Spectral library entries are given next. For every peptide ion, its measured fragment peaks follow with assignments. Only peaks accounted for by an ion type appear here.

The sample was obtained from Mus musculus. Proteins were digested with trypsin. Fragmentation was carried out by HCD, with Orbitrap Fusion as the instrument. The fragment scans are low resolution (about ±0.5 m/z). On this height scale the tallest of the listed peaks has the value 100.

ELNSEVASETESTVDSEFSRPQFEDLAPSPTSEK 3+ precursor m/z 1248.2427
129.08 <28>[y(1)-H2O] 243.09 <28>[b(2)] 339.18 <45>[b(3)-H2O]
357.16 <30>[b(3)] 426.29 <38>[b(4)-H2O] 555.30 <49>[b(5)-H2O]
561.35 <57>[y(5)] 573.26 <41>[b(5)] 654.29 <35>[b(6)-H2O]
655.32 <43>[b(6)-NH3] 672.39 <38>[b(6)] 743.52 <38>[b(7)]
745.37 <92>[y(7)] 746.33 <53>[y(7) isotope] 816.43 <33>[y(8)]
895.11 <33>[y(16)^2 or y(24)^3] 929.56 <45>[y(9)] 1044.58 <43>[y(10)]
1076.75 <100>[y(19)^2] 1099.83 <42>[b(20)^2] 1183.65 <75>[y(21)^2]
1277.81 <87>[y(23)^2] 1342.47 <53>[y(24)^2] 1392.92 <70>[y(25)^2]
Estimated confidence: confident, 99%

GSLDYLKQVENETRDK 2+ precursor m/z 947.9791
129.14 <24>[y(1)-H2O] 136.09 <8>[Imm-Y] 240.15 <8>[b(3)-H2O]
373.15 <14>[b(4)] 508.35 <9>[a(5)] 519.29 <11>[y(4)]
536.30 <16>[b(5)] 762.54 <24>[y(6)] 875.76 <27>[y(14)^2]
891.52 <22>[y(7)] 939.35 <100>[precursor-H2O^2] 1118.57 <23>[y(9)]
1133.57 <13>[b(10)] 1246.62 <20>[y(10)] 1247.65 <23>[b(11)]
Estimated confidence: confident, 99%

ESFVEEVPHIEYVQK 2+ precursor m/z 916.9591
129.10 <56>[y(1)-H2O] 136.06 <25>[Imm-Y] 199.16 <23>[b(2)-H2O]
217.09 <21>[b(2)] 258.12 <18>[y(2)-NH3] 346.17 <23>[b(3)-H2O]
364.10 <19>[b(3)] 445.23 <16>[b(4)-H2O] 463.29 <17>[b(4)]
507.47 <12>[y(8)^2] 574.31 <20>[b(5)-H2O] 666.41 <18>[y(5)]
721.30 <21>[b(6)] 907.79 <31>[precursor-H2O^2] 1013.56 <100>[y(8)]
1014.55 <50>[y(8) isotope] 1112.68 <26>[y(9)] 1241.61 <17>[y(10)]
1370.72 <23>[y(11)]
Estimated confidence: confident, 99%